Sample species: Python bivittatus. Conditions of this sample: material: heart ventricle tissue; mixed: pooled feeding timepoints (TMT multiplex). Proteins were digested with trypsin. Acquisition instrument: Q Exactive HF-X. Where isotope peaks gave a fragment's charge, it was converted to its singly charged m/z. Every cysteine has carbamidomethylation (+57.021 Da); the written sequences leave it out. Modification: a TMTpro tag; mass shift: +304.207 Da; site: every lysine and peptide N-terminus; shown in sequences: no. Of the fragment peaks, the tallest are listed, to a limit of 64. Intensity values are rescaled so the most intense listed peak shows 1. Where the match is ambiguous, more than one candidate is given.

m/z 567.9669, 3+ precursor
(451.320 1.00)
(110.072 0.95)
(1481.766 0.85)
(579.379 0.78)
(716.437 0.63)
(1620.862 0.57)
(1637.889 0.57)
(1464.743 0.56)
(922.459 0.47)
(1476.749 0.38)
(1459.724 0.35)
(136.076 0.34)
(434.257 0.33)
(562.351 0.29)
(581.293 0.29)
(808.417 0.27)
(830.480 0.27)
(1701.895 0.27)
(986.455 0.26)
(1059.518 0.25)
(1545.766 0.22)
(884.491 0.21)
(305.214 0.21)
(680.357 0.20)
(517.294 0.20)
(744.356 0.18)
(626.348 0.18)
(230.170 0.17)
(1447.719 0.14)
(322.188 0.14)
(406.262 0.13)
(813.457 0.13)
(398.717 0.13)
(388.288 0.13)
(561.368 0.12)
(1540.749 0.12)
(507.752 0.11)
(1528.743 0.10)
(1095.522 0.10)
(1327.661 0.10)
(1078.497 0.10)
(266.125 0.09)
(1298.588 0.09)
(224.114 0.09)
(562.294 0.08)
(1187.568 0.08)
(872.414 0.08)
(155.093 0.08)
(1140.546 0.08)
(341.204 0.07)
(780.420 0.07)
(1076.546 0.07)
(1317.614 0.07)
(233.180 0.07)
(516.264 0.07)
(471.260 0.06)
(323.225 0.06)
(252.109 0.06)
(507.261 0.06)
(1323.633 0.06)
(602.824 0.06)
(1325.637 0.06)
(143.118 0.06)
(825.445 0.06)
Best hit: EM[Oxidation]YQNHQK (very high)
Molecular formula: C61[13C]14H118N16[15N]4O22S
Calculated mass: 1700.8801 Da
Intensity explained: 56%
Backbone bonds with an ion: 7 of 7
Protein match: DNA repair protein RAD50 (LOC103067205, A0A9F2RC23)
Protein's organism: Python bivittatus
Observed mass: 1700.879 Da
Ions assigned: [(451.320, "y1"), (579.379, "y2"), (716.437, "y3"), (830.480, "y4"), (434.257, "b1"), (581.293, "b2"), (744.356, "b3"), (872.414, "b4"), (986.455, "b5"), (561.368, "y2-H2O"), (562.351, "y2-NH3"), (813.457, "y4-NH3"), (471.260, "y5-NH3(2+)"), (517.294, "b2-CH4SO"), (680.357, "b3-CH4SO"), (808.417, "b4-CH4SO"), (922.459, "b5-CH4SO"), (1059.518, "b6-CH4SO"), (406.262, "a1"), (562.294, "precursor-NH3(3+)"), (1701.895, "precursor"), (224.114, "int(NH-CO)"), (252.109, "int(NH)"), (266.125, "int(HQ)"), (110.072, "imm H"), (136.076, "imm Y"), (305.214, "cleaved tag")]